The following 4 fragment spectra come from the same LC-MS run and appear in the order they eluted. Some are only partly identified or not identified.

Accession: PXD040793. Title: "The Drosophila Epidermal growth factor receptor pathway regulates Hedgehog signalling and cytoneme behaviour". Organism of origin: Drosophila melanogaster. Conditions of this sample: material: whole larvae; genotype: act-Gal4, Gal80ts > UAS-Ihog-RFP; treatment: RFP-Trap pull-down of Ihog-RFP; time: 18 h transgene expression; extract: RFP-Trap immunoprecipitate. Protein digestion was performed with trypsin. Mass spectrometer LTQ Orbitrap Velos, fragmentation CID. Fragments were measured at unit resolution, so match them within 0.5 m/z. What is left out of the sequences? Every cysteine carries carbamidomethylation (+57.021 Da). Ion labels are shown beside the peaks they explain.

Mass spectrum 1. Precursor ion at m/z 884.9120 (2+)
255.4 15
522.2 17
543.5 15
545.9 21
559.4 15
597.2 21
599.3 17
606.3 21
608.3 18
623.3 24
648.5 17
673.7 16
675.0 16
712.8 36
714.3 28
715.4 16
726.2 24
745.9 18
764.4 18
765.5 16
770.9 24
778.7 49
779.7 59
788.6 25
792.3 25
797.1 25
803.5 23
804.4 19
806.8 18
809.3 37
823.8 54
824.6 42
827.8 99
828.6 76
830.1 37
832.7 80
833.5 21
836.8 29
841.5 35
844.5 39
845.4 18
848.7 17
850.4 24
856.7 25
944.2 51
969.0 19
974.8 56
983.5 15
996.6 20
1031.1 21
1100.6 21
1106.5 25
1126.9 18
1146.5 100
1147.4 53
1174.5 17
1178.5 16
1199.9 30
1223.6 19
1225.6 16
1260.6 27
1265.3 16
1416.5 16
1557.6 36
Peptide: no reliable match

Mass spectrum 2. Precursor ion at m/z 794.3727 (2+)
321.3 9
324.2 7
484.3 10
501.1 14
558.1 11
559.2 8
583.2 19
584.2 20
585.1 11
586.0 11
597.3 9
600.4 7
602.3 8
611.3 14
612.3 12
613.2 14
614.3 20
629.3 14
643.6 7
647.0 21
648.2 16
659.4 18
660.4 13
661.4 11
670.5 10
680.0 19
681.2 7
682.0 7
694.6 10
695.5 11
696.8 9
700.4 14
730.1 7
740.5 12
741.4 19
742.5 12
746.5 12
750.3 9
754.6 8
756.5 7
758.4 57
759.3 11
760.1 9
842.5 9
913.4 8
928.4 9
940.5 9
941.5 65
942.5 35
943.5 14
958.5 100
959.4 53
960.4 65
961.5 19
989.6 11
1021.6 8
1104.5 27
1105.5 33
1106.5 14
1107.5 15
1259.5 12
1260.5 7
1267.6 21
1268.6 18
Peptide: unknown

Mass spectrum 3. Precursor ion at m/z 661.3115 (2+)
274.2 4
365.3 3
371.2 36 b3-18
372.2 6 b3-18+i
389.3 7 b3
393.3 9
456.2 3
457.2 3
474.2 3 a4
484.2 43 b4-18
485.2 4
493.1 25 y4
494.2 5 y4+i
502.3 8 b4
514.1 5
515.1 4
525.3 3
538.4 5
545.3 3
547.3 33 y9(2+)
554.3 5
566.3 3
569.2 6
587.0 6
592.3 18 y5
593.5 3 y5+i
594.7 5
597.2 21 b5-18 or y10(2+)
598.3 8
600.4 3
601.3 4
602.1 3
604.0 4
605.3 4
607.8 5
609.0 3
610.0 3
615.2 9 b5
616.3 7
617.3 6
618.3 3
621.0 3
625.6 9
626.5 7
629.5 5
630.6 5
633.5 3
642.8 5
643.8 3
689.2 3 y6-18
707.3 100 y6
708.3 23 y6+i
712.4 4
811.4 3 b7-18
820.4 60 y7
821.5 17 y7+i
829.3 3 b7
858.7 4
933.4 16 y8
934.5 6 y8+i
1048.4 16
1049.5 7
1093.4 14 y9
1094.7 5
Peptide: EVCLIDVCADK - very high
Share of listed intensity explained: 70% | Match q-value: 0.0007

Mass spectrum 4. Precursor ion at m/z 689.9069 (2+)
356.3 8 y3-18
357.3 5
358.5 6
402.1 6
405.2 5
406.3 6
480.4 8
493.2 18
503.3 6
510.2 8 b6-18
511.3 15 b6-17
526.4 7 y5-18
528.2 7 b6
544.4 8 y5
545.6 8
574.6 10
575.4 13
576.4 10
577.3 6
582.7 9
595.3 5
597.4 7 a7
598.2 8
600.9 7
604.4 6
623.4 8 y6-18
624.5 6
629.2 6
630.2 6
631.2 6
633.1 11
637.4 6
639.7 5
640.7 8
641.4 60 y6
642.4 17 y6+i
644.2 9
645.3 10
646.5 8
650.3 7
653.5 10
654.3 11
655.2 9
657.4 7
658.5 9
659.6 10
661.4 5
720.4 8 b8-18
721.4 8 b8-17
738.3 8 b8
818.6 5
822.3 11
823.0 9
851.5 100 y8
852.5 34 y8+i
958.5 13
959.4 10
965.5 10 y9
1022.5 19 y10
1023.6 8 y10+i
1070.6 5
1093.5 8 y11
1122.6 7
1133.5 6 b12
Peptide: LTAAGNPLPGIQVK - very high
Share of listed intensity explained: 50% | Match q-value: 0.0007